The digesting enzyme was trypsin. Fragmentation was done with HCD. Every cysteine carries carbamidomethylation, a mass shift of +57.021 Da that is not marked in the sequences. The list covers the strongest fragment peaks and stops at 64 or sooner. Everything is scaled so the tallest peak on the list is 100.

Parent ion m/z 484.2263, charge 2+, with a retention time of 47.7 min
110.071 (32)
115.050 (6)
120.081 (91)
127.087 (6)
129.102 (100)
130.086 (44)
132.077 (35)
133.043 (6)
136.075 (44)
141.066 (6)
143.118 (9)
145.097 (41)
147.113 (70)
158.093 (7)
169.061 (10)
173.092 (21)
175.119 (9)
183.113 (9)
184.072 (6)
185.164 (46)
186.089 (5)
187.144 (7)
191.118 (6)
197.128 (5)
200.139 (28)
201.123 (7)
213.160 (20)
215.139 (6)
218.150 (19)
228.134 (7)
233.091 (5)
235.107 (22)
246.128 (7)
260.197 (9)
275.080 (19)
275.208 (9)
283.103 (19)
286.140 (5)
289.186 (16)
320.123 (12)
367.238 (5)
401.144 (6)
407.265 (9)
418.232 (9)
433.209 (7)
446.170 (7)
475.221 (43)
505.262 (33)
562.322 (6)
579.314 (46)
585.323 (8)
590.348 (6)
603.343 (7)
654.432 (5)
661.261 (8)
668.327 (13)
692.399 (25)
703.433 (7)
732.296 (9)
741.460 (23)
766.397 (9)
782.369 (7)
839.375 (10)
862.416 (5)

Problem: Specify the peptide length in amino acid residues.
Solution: 9 amino acid residues.

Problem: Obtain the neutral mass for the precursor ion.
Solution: Result 966.438 Da; calc: (m/z − 1.00728) × 2.

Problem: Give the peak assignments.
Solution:
129.102 → y1-H2O
130.086 → y1-NH3
136.075 → Y immonium
147.113 → y1
158.093 → a2
169.061 → b2-NH3
186.089 → b2
200.139 → y2-H2O
201.123 → y2-NH3
218.150 → y2
283.103 → b3-NH3
289.186 → y3
418.232 → y4
446.170 → b4-NH3
475.221 → p-H2O++
505.262 → y5
661.261 → b6-H2O
668.327 → y6
732.296 → b7-H2O
782.369 → y7

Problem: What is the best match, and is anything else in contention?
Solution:
- QGNYSEAAK - firm, 99%

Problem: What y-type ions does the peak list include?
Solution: y1, y2, y3, y4, y5, y6 and y7.